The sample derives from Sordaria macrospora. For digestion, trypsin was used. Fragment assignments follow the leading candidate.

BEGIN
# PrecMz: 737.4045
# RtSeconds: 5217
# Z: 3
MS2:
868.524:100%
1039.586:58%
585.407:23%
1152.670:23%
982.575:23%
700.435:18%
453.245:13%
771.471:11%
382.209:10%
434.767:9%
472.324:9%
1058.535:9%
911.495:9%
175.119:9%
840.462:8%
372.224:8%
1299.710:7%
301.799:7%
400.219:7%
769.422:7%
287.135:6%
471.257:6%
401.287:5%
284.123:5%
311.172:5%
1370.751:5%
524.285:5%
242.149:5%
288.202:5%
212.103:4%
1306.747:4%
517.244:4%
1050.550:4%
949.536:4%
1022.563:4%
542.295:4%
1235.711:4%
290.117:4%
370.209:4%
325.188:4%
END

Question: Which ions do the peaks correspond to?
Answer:
868.52: y8
1039.59: y10
585.41: y5
1152.67: y11
982.58: y9
700.44: y6
453.25: b6-H2O
771.47: y7
382.21: b5-H2O
434.77: y8^2
472.32: y4
1058.54: b13
911.50: b12
175.12: y1
840.46: b11
372.22: a5
1299.71: y12
400.22: b5
769.42: b10
287.14: b4
471.26: b6
401.29: y3
284.12: int(PAD)
1370.75: y13
524.29: b7-H2O
242.15: int(AGL)
288.20: y2
212.10: b3-H2O
1306.75: y13-CH4SO
1022.56: y10-NH3
542.30: b7
1235.71: y12-CH4SO
290.12: int(AAM[+15.9949])

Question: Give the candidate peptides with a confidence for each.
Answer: ASAGLAAGGLAAM[+15.9949]IGNPADLALIR
Confidence: 99%

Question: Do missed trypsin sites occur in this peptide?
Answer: Missed cleavages: none.

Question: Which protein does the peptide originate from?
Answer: Mitochondrial 2-oxoglutarate/malate carrier protein (SMACR_12602, A0A8S8ZQB5), residues 147 to 170.